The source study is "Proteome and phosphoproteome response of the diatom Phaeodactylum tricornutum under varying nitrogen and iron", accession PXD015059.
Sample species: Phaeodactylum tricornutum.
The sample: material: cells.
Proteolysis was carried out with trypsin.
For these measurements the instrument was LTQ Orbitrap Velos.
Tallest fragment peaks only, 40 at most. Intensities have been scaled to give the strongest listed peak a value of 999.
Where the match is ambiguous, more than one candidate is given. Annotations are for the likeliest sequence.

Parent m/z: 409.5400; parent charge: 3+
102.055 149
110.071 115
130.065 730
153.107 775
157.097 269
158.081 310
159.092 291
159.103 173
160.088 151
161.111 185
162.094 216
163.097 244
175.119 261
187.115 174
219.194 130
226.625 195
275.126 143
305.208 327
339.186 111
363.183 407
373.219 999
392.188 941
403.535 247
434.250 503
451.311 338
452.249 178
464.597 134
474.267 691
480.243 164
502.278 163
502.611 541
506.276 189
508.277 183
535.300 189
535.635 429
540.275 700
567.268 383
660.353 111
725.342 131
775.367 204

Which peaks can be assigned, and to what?
175.119 → y1
373.219 → y3
187.115 → y3^2
474.267 → y4
660.353 → y5
775.367 → y6
452.249 → b1
567.268 → b2
403.535 → precursor-18^3
159.092 → imm. W

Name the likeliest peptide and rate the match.
[iTRAQ8plex]-M[Oxidation]DWTPTR (confidence 99%)